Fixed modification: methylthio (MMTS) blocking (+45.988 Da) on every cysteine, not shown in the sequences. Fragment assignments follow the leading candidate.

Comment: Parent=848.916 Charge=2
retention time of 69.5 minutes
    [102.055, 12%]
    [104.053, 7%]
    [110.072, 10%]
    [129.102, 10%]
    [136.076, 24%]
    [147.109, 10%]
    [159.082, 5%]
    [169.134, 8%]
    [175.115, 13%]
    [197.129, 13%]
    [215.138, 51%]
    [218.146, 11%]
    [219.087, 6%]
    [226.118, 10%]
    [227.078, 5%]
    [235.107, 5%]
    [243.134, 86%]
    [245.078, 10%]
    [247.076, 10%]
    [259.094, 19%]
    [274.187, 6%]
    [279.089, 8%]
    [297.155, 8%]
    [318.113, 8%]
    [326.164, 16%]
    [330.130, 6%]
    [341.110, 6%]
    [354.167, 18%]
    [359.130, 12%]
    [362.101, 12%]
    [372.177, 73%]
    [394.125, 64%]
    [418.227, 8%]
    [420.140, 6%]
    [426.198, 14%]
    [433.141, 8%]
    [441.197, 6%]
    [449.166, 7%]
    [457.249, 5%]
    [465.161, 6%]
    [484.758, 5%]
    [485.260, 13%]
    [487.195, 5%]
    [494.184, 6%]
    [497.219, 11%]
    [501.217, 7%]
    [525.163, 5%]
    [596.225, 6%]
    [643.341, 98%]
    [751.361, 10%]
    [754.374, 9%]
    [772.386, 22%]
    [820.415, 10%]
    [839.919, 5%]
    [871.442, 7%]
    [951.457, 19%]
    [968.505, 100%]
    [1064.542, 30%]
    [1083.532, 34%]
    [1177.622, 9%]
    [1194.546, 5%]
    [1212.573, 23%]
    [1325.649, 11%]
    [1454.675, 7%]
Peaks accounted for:
218.146 y2
418.227 y4
643.341 y6
772.386 y7
871.442 y8
968.505 y9
484.758 y9++
1083.532 y10
1212.573 y11
1325.649 y12
243.134 b2
372.177 b3
485.260 b4
129.102 y1-H2O
754.374 y7-H2O
1194.546 y11-H2O
354.167 b3-H2O
215.138 a2
839.919 prec-H2O++
169.134 internal PV-CO
197.129 internal PV
226.118 internal PQ
245.078 internal ED
259.094 internal EE
297.155 internal PQA
426.198 internal EPQA
441.197 internal EDPV
501.217 internal EELE
102.055 imm E
Proposed sequence: IEELEDPVEPQAEAK
Certainty: high, 99%
Calculated mass: 1695.8203 Da | Share of listed intensity explained: 65% | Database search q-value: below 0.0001 | Precursor neutral mass: 1695.817 Da

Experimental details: Source organism: Gallus gallus. Spleen homogenized in SDS buffer, FASP digestion with trypsin/LysC after TCEP reduction and MMTS alkylation; nanoAcquity UPLC RP-18 160 min gradient, Q Exactive, data-dependent top-12 MS/MS, label-free quantification. Conditions of this sample: strain: specific-pathogen-free White Leghorn; material: spleen; time: 4 days post-infection. Protein digestion was performed with trypsin. Data acquired on Q Exactive.